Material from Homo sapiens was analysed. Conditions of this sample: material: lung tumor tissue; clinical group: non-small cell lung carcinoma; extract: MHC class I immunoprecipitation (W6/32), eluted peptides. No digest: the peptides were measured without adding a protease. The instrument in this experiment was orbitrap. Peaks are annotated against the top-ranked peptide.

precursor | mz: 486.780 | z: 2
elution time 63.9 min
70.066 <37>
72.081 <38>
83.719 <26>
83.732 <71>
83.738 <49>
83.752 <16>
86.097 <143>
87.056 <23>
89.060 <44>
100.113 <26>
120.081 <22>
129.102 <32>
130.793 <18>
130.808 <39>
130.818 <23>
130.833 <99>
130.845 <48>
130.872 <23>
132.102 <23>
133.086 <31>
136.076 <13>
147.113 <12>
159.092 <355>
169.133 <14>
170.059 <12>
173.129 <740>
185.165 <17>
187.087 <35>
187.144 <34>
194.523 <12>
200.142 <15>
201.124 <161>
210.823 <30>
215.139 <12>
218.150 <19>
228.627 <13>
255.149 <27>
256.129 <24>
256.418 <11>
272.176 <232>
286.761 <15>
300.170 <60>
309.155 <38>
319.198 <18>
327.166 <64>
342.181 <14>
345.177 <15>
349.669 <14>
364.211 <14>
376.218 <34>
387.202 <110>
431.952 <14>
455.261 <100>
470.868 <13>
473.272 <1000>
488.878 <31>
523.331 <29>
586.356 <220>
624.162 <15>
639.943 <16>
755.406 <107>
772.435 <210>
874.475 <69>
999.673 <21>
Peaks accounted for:
y_1 147.113
y_2 218.150
y_3 319.198
y_4 376.218
y_5 473.272
y_6 586.356
y_7 772.435
b_2 201.124
b_3 387.202
b_7 755.406
y_1-H2O 129.102
y_5-H2O 455.261
y_5-NH3^2+ 228.627
a_2 173.129
int(PGT) 256.129
int(LW-CO) 272.176
int(LW) 300.170
int(PGTA) 327.166
imm P 70.066
imm L/I 86.097
imm W 159.092
Candidate: SLWIPGTAK (99%)
Formula: C46H73N11O12
Calculated monoisotopic mass: 971.5440 Da
Intensity explained: 76%
Cleavages seen: 7 of 8
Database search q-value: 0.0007
Organism: Homo sapiens
Measured neutral mass: 971.545 Da